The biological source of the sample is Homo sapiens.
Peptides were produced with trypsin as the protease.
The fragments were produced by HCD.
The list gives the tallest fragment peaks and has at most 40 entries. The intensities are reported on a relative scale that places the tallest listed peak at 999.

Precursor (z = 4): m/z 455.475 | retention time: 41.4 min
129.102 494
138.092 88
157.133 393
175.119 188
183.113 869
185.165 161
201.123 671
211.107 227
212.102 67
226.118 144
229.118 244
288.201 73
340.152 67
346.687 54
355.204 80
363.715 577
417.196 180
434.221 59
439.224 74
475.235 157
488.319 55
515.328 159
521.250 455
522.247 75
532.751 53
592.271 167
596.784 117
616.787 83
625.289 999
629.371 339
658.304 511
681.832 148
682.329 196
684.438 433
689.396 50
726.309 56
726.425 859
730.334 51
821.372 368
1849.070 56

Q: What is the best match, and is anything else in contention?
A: {"EVEVIGGADKYHSVC[Carbamidomethyl]R": 0.99}

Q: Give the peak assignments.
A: y1 175.119 | a2 201.123 | b2-H2O 211.107 | b2 229.118 | b3-H2O 340.152 | y11 3+ 417.196 | y3 434.221 | y7 2+ 475.235 | y4 521.250 | y8 2+ 532.751 | y10 2+ 596.784 | y11 2+ 625.289 | y5 658.304 | y12 2+ 681.832 | y12 2+ 13C 682.329 | y6 821.372